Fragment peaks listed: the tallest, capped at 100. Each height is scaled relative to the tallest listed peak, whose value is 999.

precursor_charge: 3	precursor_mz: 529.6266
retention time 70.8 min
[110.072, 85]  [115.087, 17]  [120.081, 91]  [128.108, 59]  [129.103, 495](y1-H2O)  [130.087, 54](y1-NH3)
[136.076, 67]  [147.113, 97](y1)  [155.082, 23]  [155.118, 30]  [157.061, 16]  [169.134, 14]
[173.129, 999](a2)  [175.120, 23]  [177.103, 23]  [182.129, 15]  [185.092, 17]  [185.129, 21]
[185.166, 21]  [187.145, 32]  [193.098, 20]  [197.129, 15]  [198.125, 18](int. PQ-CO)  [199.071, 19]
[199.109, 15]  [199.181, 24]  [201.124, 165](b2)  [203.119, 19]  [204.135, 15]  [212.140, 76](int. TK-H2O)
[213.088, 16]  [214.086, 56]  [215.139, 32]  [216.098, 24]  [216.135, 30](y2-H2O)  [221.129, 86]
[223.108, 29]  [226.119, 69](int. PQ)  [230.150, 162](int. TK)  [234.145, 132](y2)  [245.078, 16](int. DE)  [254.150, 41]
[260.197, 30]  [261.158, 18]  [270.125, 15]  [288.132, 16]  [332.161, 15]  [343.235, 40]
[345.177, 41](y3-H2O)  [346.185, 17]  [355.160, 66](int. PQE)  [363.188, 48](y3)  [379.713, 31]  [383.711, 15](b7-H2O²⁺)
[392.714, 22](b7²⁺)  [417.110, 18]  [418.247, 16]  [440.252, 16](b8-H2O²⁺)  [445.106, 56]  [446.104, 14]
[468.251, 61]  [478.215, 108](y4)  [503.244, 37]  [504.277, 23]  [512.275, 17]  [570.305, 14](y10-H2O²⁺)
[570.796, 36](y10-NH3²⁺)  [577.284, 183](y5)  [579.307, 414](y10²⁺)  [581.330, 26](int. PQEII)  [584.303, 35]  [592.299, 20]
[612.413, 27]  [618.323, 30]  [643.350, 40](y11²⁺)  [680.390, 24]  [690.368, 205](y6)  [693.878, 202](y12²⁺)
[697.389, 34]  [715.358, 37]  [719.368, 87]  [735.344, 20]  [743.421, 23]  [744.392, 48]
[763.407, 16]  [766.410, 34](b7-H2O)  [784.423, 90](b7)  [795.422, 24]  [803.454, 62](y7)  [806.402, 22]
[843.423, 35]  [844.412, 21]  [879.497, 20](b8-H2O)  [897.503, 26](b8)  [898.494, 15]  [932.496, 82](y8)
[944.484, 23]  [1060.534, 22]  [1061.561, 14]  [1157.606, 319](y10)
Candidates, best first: {"TVTKPQEIIVDESK": "very high"}
Mods: none; Molecular formula: C69H119N17O25; Theoretical neutral mass: 1585.8563 Da; Bond coverage: 11 of 13; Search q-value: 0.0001; Protein: ATP-dependent RNA helicase MAK5 (MAK5, P38112); Location: 12-25; Species: Saccharomyces cerevisiae; Measured neutral mass: 1585.858 Da; Order taken from the database: T1-V2, P5-Q6

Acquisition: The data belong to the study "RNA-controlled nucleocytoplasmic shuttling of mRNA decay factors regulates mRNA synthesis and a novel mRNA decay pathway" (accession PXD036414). The sample was obtained from Saccharomyces cerevisiae. Sample conditions: treatment: anti-FLAG pull-down (bait Xrn1-FLAG); extract: SDS-PAGE in-gel tryptic digest. Cleaved with trypsin. Mass spectrometer Q Exactive, fragmentation HCD.